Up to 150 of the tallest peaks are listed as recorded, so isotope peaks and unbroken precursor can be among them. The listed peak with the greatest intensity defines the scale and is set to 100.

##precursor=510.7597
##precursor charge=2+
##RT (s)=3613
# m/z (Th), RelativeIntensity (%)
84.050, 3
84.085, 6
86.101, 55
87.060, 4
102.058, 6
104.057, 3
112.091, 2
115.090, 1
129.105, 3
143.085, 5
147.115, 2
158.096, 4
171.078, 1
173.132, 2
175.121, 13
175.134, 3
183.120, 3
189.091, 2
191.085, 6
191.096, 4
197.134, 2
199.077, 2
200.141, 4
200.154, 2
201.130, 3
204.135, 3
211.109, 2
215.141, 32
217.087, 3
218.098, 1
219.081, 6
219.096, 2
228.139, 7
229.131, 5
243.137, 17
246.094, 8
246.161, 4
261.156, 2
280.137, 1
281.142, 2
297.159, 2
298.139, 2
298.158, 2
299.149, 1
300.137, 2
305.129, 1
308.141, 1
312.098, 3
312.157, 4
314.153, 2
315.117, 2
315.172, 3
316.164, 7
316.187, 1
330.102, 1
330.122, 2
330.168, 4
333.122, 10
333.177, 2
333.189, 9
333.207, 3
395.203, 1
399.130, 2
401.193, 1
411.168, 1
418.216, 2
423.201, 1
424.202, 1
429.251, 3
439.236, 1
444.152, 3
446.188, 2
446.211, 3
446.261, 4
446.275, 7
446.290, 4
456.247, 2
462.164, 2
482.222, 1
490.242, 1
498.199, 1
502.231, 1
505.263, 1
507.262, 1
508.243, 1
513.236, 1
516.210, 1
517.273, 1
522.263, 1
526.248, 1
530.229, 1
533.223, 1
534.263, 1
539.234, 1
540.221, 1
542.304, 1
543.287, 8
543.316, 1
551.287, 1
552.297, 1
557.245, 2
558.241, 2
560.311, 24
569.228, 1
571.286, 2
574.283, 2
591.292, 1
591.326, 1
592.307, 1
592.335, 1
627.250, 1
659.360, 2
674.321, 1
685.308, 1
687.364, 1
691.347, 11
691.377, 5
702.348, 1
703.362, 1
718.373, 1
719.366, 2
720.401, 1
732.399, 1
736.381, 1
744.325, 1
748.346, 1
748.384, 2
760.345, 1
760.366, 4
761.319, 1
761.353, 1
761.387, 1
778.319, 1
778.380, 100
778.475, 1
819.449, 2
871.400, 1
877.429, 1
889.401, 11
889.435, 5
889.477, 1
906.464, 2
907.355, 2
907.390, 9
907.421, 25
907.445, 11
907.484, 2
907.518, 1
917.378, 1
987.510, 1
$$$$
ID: IESMNLSAR (confident, 99%)
Mods: none; Molecular formula: C41H73N13O15S; Error: -2.1 ppm; Intensity explained: 51%; Bonds covered: 8 of 8; Precursor neutral mass: 1019.505 Da
Labelled peaks: 778.38 y7; 215.14 a2; 907.42 y8; 560.31 y5; 243.14 b2; 175.12 y1; 691.35 y6; 333.12 internal-SMN; 333.19 y3; 543.29 y5-NH3; 446.28 y4; 316.16 y3-NH3; 219.08 internal-SM; 191.09 internal-SM-CO; 229.13 y2-NH3; 889.44 y8-H2O; 760.37 y7-H2O; 312.16 b3-H2O; 246.16 y2; 158.10 y1-NH3; 330.17 b3; 315.17 y3-H2O; 429.25 y4-NH3; 446.21 internal-SMNL; 557.25 b5-H2O; 462.16 internal-ESMN; 674.32 y6-NH3; 542.30 y5-H2O

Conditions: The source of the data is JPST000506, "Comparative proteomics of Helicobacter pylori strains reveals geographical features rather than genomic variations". Conditions of this sample: organism: Helicobacter pylori. The proteins were cleaved with trypsin.